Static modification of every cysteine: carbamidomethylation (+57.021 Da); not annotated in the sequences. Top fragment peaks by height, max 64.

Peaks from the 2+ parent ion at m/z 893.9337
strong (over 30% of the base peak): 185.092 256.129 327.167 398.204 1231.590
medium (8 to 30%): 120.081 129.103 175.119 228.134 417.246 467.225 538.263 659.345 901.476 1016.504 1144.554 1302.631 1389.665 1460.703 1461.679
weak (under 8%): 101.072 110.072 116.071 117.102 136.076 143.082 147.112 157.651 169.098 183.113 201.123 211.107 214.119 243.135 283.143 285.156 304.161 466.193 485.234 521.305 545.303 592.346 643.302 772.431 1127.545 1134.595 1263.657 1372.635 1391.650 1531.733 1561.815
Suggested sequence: [+42.0106]-AAAAASASQDELNQLER [very high, 99%]
Mass error: +2.0 ppm; Backbone bonds with an ion: 15 of 16
Marked peaks: 175.12 y1; 304.16 y2; 417.25 y3; 545.30 y4; 659.35 y5; 772.43 y6; 901.48 y7; 1016.50 y8; 1144.55 y9; 1231.59 y10; 1302.63 y11; 1389.67 y12; 1460.70 y13; 1531.73 y14; 185.09 b2; 256.13 b3; 327.17 b4; 398.20 b5; 485.23 b6; 643.30 b8; 1372.64 y12-NH3; 467.23 b6-H2O; 538.26 b7-H2O; 228.13 a3; 143.08 internal AA; 214.12 internal AAA; 243.14 internal EL; 285.16 internal AAAA; 101.07 imm. Q

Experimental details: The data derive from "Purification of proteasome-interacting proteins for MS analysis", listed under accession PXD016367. The analysed material came from Homo sapiens. The study screens for proteins that interact with the proteasome in human HCT116 cells. Cells with an endogenous PSMD6-EGFP-3xFLAG knock-in and untagged wild-type cells were formaldehyde cross-linked, and proteasome complexes were affinity-purified with anti-FLAG beads for LC-MS/MS, with wild type as the background control. Sample details: strain: HCT116; material: cells; genotype: PSMD6-EGFP-3xFLAG knock-in (homozygous); treatment: formaldehyde cross-linking 0.2%; extract: anti-FLAG pull-down, FLAG peptide elution. Cleaved with trypsin. Acquisition: HCD on Q Exactive.